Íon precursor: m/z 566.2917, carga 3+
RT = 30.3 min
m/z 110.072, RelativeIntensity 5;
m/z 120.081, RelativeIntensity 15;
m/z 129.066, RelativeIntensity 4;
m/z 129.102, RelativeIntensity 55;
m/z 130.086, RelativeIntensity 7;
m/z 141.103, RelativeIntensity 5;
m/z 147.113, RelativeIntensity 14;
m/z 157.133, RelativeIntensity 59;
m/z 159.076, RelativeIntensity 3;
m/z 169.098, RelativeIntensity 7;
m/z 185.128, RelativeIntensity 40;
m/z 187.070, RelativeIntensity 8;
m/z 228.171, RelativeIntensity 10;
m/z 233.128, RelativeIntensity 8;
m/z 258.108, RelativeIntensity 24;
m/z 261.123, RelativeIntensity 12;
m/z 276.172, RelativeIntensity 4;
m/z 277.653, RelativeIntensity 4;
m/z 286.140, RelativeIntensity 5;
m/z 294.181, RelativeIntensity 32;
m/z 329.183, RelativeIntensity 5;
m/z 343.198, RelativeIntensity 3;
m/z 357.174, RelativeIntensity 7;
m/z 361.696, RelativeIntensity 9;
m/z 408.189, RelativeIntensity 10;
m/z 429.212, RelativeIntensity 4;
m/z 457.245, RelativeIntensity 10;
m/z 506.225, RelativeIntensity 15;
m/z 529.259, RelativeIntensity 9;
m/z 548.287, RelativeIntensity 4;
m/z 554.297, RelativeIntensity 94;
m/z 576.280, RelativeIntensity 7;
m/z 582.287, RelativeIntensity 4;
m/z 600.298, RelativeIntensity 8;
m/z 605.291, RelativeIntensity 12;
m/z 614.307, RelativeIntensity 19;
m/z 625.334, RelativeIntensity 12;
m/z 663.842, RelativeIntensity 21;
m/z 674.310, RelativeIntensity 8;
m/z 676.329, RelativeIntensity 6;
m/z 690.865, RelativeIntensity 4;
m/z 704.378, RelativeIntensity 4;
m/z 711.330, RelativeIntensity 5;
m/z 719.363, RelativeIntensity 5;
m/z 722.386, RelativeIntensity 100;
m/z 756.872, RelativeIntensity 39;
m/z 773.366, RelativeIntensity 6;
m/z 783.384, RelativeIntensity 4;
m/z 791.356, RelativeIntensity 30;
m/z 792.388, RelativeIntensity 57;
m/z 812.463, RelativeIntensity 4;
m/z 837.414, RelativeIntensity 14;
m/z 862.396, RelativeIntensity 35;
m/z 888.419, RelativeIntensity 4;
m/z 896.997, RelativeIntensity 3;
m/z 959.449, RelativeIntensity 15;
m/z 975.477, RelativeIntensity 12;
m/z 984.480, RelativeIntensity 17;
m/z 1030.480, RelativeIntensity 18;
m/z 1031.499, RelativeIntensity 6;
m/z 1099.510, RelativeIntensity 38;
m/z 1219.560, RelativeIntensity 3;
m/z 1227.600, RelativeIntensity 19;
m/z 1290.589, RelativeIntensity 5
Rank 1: IAGEVKDFDPAPYFK (99%)
Mods: none | Calculated mass: 1695.8508 Da | Mass error: +1.4 ppm | Backbone bonds with an ion: 13 of 14 | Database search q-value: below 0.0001 | Protein match: 3-oxoacyl-[acyl-carrier-protein] synthase 2 (Amuc_1327, B2UKM8) | Location: 50-64 | Species: Akkermansia muciniphila | Measured neutral mass: 1695.853 Da
Ions assigned: 722.386 y6 | 554.297 y4 | 157.133 a2 | 792.388 y14++ | 129.102 y1-H2O | 185.128 b2 | 756.872 y13++ | 1099.510 y9 | 294.181 y2 | 258.108 int. AGE | 663.842 y11++ | 1227.600 y10 | 614.307 y10++ | 984.480 y8 | 506.225 int. KDFD | 120.081 imm F | 837.414 y7 | 147.113 y1 | 261.123 int. PY | 625.334 y5 | 975.477 b9 | 228.171 int. VK | 408.189 int. PYF | 457.245 y3 | 361.696 y6++ | 187.070 int. GE | 233.128 int. PY-CO | 357.174 int. AGEV | 130.086 y1-NH3 | 169.098 int. PA | 576.280 int. PAPYF | 141.103 int. PA-CO | 286.140 int. GEV | 429.212 int. PAPY | 277.653 y4++ | 783.384 y14-H2O++ | 129.066 int. AG | 276.172 y2-H2O | 159.076 int. GE-CO | 343.198 int. VKD

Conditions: Derived from Akkermansia muciniphila ATCC BAA-835. The sample: strain: MucT (ATCC BAA-835); material: cells; medium: basal medium; treatment: vehicle control; time: 21 h. Proteolysis was carried out with trypsin. The instrument was Orbitrap Exploris 480, and the fragmentation method was HCD.